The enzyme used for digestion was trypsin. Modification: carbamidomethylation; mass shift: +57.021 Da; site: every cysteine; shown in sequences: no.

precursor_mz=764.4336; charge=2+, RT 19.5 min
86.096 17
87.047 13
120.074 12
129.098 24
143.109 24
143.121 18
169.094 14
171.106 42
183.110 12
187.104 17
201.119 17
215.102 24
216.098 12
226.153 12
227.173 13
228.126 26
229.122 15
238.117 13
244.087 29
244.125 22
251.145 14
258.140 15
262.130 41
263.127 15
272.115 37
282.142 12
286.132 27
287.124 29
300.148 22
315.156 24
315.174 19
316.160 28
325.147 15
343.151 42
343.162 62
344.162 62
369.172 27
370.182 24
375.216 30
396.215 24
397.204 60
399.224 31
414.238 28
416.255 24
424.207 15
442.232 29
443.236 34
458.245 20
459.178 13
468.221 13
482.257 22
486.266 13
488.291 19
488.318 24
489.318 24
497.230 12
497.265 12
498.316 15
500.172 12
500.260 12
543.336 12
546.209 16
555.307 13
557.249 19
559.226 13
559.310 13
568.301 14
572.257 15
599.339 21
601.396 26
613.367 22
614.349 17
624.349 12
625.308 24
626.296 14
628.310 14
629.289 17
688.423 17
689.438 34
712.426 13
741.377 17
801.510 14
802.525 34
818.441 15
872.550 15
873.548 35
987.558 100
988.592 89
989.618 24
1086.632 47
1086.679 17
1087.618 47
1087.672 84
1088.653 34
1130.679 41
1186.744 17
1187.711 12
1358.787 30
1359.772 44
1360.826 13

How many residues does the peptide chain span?
15 residues in total.

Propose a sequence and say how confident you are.
* VAGDVVDALSIIIDK (confident, 99%)

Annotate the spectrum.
[(987.558, "y9"), (343.162, "b4"), (1086.632, "y10"), (442.232, "b5"), (414.238, "a5"), (601.396, "y5"), (244.125, "y2-H2O"), (143.121, "a2"), (688.423, "y6"), (86.096, "Imm-L/I"), (872.550, "y8"), (325.147, "b4-H2O"), (801.510, "y7")]

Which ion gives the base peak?
At m/z 987.558 the ion is y9, which denotes the last 9 residues (DALSIIIDK), charge 1+.

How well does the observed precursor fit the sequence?
Using the theoretical m/z of 764.4351, one obtains an error of -1.9 ppm.

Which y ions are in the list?
y5, y6, y7, y8, y9 and y10.